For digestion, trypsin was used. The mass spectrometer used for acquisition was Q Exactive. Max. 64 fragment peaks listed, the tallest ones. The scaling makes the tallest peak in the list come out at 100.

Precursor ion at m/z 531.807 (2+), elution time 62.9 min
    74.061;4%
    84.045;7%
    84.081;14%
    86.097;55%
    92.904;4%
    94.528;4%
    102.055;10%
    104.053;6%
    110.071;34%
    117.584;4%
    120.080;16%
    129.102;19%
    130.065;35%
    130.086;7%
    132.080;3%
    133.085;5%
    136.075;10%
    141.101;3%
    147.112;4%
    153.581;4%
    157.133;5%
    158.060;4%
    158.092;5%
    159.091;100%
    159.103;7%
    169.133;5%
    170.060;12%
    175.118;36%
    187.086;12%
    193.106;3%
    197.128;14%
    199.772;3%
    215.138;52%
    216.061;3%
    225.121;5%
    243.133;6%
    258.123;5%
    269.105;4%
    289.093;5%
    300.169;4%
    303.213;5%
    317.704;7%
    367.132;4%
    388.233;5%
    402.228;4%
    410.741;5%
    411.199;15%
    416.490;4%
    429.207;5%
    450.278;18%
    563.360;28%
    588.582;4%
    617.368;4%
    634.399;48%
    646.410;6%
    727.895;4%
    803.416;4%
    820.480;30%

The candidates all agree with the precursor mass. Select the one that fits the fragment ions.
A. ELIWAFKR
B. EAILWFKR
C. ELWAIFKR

C
In terms of matched b and y ions, the counts are 6 for A, 3 for B and 10 for C.

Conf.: confident, 99%
Ion assignments: 84.05 (immonium E-H2O), 84.08 (immonium K-NH3), 86.10 (immonium L/I), 102.06 (a1), 120.08 (immonium F), 158.09 (y1-NH3), 159.09 (immonium W), 175.12 (y1), 215.14 (a2), 225.12 (b2-H2O), 243.13 (b2), 258.12 (WA internal), 300.17 (LW internal), 303.21 (y2), 317.70 (y5²⁺), 402.23 (y6-NH3²⁺), 410.74 (y6²⁺), 411.20 (b3-H2O), 429.21 (b3), 450.28 (y3), 563.36 (y4), 617.37 (y5-NH3), 634.40 (y5), 820.48 (y6)